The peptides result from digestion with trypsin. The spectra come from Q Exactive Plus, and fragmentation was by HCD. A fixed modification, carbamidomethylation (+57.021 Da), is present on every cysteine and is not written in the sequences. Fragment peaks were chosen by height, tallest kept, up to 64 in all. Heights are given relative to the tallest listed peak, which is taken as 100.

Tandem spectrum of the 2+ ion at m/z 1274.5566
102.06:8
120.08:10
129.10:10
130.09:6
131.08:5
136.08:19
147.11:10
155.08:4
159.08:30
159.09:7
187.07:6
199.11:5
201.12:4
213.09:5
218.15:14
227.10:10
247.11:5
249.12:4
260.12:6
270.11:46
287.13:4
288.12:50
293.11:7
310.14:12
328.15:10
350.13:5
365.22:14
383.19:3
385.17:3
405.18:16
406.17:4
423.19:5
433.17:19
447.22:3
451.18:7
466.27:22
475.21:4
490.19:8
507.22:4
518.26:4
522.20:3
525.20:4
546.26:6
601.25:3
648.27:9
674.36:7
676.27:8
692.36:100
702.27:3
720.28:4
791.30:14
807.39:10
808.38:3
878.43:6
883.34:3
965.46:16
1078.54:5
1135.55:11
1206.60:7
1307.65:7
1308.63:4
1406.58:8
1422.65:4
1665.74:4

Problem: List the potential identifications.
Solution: TGEYPGDYGWDTAGLSADPETFAK, very strong, 99%

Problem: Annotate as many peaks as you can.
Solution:
* 692.36 = y6
* 288.12 = b3
* 270.11 = b3-H2O
* 159.08 = b2
* 466.27 = y4
* 136.08 = Imm-Y
* 433.17 = b4-H2O
* 965.46 = y9
* 218.15 = y2
* 365.22 = y3
* 310.14 = int. PET-H2O
* 1135.55 = y11
* 328.15 = int. PET
* 227.10 = int. PE
* 129.10 = y1-H2O
* 120.08 = Imm-F
* 807.39 = y7
* 147.11 = y1
* 102.06 = Imm-E
* 490.19 = int. PGDYG
* 676.27 = int. PGDYGW
* 1307.65 = y13
* 159.09 = Imm-W
* 451.18 = b4
* 293.11 = int. EY
* 1206.60 = y12
* 546.26 = int. PETFA
* 187.07 = int. GE
* 878.43 = y8
* 130.09 = y1-NH3
* 260.12 = a3
* 199.11 = int. PE-CO
* 350.13 = int. GEY
* 423.19 = a4
* 213.09 = int. DP
* 131.08 = a2
* 1078.54 = y10
* 475.21 = int. PETF
* 201.12 = y2-NH3
* 720.28 = b7
* 249.12 = int. TF
* 155.08 = int. PG
* 522.20 = int. DYGW
* 702.27 = b7-H2O
* 883.34 = b8

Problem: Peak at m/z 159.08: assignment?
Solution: m/z 159.08 represents b2, namely the first 2 residues (TG), charge 1+.